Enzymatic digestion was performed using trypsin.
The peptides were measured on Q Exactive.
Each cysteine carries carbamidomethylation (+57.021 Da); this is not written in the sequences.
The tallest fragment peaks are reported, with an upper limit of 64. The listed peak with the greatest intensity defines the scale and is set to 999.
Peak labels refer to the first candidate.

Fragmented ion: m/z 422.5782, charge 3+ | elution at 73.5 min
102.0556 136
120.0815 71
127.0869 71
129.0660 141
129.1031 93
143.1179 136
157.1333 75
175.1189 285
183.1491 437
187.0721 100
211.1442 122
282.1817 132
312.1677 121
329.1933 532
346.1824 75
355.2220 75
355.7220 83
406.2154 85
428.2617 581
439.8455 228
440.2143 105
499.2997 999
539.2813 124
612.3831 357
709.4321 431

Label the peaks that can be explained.
175.1189 is y1, 329.1933 is y3, 428.2617 is y4, 499.2997 is y5, 612.3831 is y6, 709.4321 is y7, 355.2220 is y7^2+, 129.0660 is b2, 312.1677 is y3-NH3, 539.2813 is b6-H2O, 183.1491 is internal-LP-CO, 187.0721 is internal-GE, 211.1442 is internal-LP, 282.1817 is internal-PLA, 102.0556 is immonium E

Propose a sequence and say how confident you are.
AGEVSLPLAVGPR (confidence 99%)

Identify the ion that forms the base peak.
m/z 499.2997 represents y5, namely the last 5 residues (AVGPR), charge 1+.